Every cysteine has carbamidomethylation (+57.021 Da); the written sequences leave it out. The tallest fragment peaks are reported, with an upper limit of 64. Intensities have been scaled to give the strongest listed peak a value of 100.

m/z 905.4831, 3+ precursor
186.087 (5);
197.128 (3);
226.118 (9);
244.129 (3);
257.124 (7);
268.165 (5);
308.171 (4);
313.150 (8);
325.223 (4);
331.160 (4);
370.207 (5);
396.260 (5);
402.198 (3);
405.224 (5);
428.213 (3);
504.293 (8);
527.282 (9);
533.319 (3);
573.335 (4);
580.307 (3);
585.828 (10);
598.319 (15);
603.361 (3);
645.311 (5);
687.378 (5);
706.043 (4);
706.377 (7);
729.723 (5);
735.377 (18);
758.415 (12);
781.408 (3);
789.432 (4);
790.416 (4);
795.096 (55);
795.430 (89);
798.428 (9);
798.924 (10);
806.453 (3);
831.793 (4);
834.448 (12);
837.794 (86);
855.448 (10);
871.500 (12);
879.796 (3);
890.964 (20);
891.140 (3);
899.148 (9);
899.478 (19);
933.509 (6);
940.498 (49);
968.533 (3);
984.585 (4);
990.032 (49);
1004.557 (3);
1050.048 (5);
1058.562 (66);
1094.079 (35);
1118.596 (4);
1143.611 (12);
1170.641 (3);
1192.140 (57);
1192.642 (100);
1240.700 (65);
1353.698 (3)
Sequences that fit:
1. SDKPVAHVVANPQAEGQLQWLNRR with an M+1 precursor (prob. 90%)
Modified residues: none; Theoretical neutral mass: 2712.4208 Da; Matched intensity: 84%; Bonds covered: 11 of 23; Source protein: Tumor necrosis factor (TNF, P01375); Protein positions: 85-108; Protein's organism: Homo sapiens; Measured neutral mass: 2713.427 Da (M+1 peak)
Peak assignments: 186.087 = AN internal | 197.128 = PV internal | 226.118 = PQ internal | 244.129 = DK internal | 268.165 = PVA internal | 308.171 = VAH internal | 313.150 = b3-H2O | 325.223 = KPV internal | 331.160 = b3 | 370.207 = QLQ internal | 396.260 = KPVA internal | 405.224 = PVAH internal | 428.213 = b4 | 504.293 = PVAHV internal | 527.282 = b5 | 580.307 = b6-H2O | 585.828 = y9 2+ | 598.319 = b6 | 603.361 = PVAHVV internal | 735.377 = b7 | 795.096 = y21 3+ | 795.430 = y21 3+ iso1 | 798.428 = y13 2+ | 798.924 = y13 2+ iso1 | 806.453 = a8 | 834.448 = b8 | 837.794 = y22 3+ | 855.448 = y14 2+ | 890.964 = y15 2+ | 899.148 = precursor-H2O 3+ | 899.478 = precursor-NH3 3+ | 933.509 = b9 | 940.498 = y16 2+ | 990.032 = y17 2+ | 1004.557 = b10 | 1050.048 = y18-NH3 2+ | 1058.562 = y18 2+ | 1094.079 = y19 2+ | 1118.596 = b11 | 1143.611 = y20 2+ | 1170.641 = y9 | 1192.140 = y21 2+ | 1192.642 = y21 2+ iso1 | 1353.698 = y11-NH3

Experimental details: Sampled organism(s): Homo sapiens. Fragmented by HCD.